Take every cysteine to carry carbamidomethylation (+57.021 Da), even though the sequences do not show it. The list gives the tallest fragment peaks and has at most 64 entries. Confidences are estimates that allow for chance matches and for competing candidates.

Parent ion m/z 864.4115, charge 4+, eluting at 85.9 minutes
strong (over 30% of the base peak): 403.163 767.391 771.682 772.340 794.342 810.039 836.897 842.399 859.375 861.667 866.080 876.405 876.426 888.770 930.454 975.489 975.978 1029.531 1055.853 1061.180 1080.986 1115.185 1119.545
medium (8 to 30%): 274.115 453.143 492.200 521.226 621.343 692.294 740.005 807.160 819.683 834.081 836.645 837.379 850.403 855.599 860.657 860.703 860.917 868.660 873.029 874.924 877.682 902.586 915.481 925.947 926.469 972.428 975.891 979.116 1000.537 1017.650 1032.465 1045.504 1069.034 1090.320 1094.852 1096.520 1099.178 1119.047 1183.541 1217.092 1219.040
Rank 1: LCEYDLIDLQNAHDGDHGFVLVYQDYLTK
Assignment confidence: 90%
Modifications: only the fixed ones; Formula: C155H228N38O50S; Bonds covered: 10 of 28; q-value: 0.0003; Stretches of unproven order: L1-C2, Y4-L6, I7-D8, L9-Q10, N11-F19, Q24-K29
Annotation: 767.39 is y6, 930.45 is y7, 1029.53 is y8, 621.34 is y10^2, 1096.52 is y19^2, 1217.09 is y21^2, 1061.18 is y27^3, 403.16 is b3, 794.34 is b6, 771.68 is b20^3, 842.40 is b22^3, 453.14 is int. CEY, 521.23 is int. EYDL

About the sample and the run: Sampled organism(s): Adineta vaga. Sample conditions: material: whole animal soluble protein extract. Peptides were generated by digestion with trypsin. MS instrument: timsTOF Pro.